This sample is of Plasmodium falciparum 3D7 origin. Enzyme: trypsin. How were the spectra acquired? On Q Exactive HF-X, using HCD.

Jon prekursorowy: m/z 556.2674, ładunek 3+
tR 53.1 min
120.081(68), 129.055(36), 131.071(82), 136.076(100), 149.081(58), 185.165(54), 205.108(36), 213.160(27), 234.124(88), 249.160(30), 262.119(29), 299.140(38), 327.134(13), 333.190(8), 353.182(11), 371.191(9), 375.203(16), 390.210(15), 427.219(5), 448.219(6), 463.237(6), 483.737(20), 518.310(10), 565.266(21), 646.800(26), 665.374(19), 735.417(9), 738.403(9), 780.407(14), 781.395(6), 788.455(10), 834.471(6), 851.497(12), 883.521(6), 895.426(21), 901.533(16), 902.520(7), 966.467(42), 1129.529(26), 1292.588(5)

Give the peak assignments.
390.210 [y(3) +NTR], 518.310 [y(4) +K], 665.374 [y(5) +F], 333.190 [y(5)(2+)], 780.407 [y(6) +D], 895.426 [y(7) +D], 448.219 [y(7)(2+)], 966.467 [y(8) +A], 483.737 [y(8)(2+)], 1129.529 [y(9) +Y], 565.266 [y(9)(2+)], 1292.588 [y(10) +Y], 646.800 [y(10)(2+)], 262.119 [b(2) +NF], 375.203 [b(3) +I], 234.124 [a(2)], 299.140 [internal YY-CO], 327.134 [internal YY], 120.081 [imm. F], 136.076 [imm. Y]

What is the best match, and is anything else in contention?
NFIYYADDFKNTR (prob. 0.99)

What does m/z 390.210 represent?
The peak at m/z 390.210 belongs to y(3), i.e. the last 3 residues (NTR), charge 1+.

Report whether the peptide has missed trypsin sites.
1 skipped, after K10.

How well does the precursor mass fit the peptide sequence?
Taking 556.2669 as the calculated m/z, the error equals +1.0 ppm.